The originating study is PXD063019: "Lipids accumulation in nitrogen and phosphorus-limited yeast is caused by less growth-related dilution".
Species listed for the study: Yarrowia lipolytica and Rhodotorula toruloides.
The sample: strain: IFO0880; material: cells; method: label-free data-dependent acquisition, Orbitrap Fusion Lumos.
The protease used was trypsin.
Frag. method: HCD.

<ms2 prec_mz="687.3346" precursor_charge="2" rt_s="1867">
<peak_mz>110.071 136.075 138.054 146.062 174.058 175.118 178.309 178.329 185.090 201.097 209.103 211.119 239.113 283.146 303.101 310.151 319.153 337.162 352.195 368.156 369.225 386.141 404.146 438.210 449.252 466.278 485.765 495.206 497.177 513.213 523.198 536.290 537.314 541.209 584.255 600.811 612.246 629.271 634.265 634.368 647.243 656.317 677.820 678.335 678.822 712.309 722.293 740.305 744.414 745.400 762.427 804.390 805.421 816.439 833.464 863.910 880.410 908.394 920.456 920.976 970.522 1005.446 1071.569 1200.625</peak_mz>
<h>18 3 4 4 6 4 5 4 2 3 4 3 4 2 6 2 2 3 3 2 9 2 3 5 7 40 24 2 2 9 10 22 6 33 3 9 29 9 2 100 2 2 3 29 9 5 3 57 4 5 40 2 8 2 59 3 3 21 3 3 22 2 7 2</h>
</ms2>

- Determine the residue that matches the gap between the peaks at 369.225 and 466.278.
  Between the peaks lies a gap of 97.053, matching proline (P), for which the residue mass is 97.053.

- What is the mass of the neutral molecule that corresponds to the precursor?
  It is 1372.655 Da, since (m/z − 1.00728) × 2 gives that value.

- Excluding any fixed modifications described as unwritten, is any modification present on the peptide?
  Yes. What should be reported: acetylation on the N-terminus.

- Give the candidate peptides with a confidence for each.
  (+42.01)-METHAQPAPPPR (confidence 99%)

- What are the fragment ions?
  110.071 is imm(H), 146.062 is a1, 174.058 is b1, 175.118 is y1, 209.103 is internal HA, 211.119 is internal TH-CO, 239.113 is internal TH, 303.101 is b2, 310.151 is internal THA, 337.162 is internal HAQ, 352.195 is y3-NH3, 368.156 is internal ETH, 369.225 is y3, 386.141 is b3-H2O, 404.146 is b3, 438.210 is internal THAQ, 449.252 is y4-NH3, 466.278 is y4, 485.765 is y9++, 513.213 is a4, 523.198 is b4-H2O, 536.290 is y10++, 537.314 is y5, 541.209 is b4, 600.811 is y11++, 612.246 is b5, 634.368 is y6, 678.335 is parent-H2O++, 678.822 is parent-NH3++, 712.309 is a6, 722.293 is b6-H2O, 740.305 is b6, 745.400 is y7-NH3, 762.427 is y7, 816.439 is y8-NH3, 833.464 is y8, 908.394 is b8, 970.522 is y9, 1005.446 is b9, 1071.569 is y10, 1200.625 is y11

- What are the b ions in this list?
  b1, b2, b3, b4, b5, b6, b8 and b9.

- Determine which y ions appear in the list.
  y1, y3, y4, y5, y6, y7, y8, y9, y10 and y11.

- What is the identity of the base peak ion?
  Assignment for m/z 634.368: y6, i.e. the last 6 residues (PAPPPR), charge 1+.